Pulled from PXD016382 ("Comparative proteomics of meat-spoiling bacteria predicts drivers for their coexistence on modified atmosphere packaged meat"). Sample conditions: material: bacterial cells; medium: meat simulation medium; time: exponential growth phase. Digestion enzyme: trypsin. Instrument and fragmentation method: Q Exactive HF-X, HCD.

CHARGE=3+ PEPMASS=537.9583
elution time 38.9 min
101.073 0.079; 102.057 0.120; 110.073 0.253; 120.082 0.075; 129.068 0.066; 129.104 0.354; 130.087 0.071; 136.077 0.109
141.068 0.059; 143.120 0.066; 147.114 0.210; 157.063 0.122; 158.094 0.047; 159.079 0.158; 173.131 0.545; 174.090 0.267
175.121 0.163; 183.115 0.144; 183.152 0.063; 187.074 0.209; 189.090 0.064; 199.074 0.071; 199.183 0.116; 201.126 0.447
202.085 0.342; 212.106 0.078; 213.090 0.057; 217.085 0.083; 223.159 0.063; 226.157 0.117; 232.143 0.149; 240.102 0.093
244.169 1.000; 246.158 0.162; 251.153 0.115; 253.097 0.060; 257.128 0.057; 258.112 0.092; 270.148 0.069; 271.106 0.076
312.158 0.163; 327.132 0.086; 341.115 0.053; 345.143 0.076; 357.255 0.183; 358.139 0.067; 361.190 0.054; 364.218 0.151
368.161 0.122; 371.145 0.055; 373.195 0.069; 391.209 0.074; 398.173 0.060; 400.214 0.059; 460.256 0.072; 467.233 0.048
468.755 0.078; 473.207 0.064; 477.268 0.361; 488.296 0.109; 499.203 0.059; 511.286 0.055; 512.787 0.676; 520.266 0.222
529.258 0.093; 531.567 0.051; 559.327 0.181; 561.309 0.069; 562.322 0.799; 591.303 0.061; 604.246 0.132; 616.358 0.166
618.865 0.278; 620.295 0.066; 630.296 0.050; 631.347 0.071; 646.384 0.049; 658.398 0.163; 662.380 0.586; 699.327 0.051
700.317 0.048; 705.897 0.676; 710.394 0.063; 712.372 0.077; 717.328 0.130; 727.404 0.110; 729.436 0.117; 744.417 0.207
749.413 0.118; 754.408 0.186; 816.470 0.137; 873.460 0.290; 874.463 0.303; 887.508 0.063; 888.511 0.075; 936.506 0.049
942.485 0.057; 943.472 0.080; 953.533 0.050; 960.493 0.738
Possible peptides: {"NSSSLVAPEPLREGR": "very high, 99%"}
Monoisotopic mass: 1610.8376 Da | Precursor mass error: +9.6 ppm | Matched intensity: 32% | Bonds covered: 11 of 14 | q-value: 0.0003 | From protein: Dihydrolipoamide acetyltransferase component of pyruvate dehydrogenase complex (KII88_07210, A0AB35G0A4) | Location: 184-198 | Species: Leuconostoc gelidum | Neutral mass: 1610.853 Da
Fragment annotation:
ion	m/z
y1+ +R	175.12
y2+ +G	232.14
y3+ +E	361.19
y6++ +PLR	364.22
y8+ +PE	953.53
y8++	477.27
y9++ +A	512.79
y10++ +V	562.32
y11++ +L	618.87
y12++ +S	662.38
y13++ +S	705.90
y14++ +S	749.41
b2+ +NS	202.09
y1-NH3+	158.09
y8-NH3+	936.51
y8-NH3++	468.76
b3-H2O+	271.11
b4-H2O+	358.14
a2+	174.09
E immonium	102.06